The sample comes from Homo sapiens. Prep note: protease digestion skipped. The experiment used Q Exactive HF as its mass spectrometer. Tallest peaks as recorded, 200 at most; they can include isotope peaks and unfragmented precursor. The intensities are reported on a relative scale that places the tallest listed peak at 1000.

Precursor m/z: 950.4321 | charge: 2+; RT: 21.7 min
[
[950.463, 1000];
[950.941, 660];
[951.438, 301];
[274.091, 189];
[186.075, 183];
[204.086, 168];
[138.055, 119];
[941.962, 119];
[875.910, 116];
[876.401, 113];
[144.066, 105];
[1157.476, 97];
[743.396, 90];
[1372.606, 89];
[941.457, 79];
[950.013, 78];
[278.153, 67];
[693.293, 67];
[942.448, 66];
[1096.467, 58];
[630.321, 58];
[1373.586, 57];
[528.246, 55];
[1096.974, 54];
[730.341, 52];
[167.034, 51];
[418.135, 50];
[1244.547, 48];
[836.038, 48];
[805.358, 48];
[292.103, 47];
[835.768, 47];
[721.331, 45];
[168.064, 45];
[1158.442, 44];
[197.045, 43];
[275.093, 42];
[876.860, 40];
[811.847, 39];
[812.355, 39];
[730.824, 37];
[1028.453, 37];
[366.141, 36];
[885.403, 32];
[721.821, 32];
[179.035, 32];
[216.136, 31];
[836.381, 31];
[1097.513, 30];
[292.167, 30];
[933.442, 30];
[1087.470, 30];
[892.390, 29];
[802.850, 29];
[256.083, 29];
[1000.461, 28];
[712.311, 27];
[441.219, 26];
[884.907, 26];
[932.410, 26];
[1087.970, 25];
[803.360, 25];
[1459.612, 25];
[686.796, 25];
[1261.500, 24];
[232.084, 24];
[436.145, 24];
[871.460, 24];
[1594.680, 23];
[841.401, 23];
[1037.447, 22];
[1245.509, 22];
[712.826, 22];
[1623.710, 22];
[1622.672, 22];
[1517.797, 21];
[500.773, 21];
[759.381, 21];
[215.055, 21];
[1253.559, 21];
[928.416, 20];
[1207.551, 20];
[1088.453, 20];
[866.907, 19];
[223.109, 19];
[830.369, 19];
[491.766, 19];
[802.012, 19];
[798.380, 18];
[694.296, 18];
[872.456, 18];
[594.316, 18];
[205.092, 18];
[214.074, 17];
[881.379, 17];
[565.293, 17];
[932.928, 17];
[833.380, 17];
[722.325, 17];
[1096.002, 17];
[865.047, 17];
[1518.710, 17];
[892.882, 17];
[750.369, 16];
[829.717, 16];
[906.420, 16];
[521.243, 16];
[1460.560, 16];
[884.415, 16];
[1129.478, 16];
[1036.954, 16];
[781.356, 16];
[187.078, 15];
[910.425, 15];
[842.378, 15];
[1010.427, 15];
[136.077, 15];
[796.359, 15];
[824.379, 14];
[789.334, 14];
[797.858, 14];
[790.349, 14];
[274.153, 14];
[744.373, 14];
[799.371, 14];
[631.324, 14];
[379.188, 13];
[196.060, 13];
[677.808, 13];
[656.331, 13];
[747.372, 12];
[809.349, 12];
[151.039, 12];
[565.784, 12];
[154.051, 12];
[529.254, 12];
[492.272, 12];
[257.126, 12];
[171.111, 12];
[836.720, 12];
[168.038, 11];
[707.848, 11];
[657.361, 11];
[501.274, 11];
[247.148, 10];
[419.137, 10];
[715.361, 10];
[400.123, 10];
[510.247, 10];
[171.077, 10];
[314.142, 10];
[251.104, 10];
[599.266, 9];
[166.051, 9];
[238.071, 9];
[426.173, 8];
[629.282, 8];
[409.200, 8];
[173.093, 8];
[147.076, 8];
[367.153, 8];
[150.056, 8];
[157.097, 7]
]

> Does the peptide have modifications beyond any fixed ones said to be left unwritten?
None.

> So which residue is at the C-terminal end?
Methionine [M].

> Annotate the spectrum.
150.056 = y1 +M; 278.153 = y2 +K; 441.219 = y3 +Y; 528.246 = y4 +S; 656.331 = y5 +K; 510.247 = y8^2+ +FES; 1207.551 = y10 +ST; 251.104 = b2 +SY; 521.243 = b4 +NR; 693.293 = b6 +GD; 881.379 = b8 +ST; 1028.453 = b9 +F; 1157.476 = b10 +E; 1372.606 = b12 +SK; 686.796 = b12^2+; 1459.612 = b13 +S; 1622.672 = b14 +Y; 811.847 = b14^2+; 875.910 = b15^2+ +K; 1518.710 = y13-NH3; 1010.427 = b9-H2O; 677.808 = b12-H2O^2+; 721.331 = b13-H2O^2+; 721.821 = b13-NH3^2+; 802.850 = b14-H2O^2+; 866.907 = b15-H2O^2+; 223.109 = a2; 1129.478 = a10; 136.077 = Imm-Y; 529.254 = y4 13C; 694.296 = b6 13C; 722.325 = b13-NH3^2+ 13C; 812.355 = b14^2+ 13C

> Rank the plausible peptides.
SYNRGDSTFESKSYKM, firm

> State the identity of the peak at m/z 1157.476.
m/z 1157.476 is due to b10, that is, the first 10 residues (SYNRGDSTFE), charge 1+.

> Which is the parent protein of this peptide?
Fibrinogen alpha chain (FGA, P02671), residues 588 to 603.

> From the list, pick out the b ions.
b2, b4, b6, b8, b9, b10, b12, b13, b14 and b15.

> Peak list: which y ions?
y1, y2, y3, y4, y5, y8 and y10.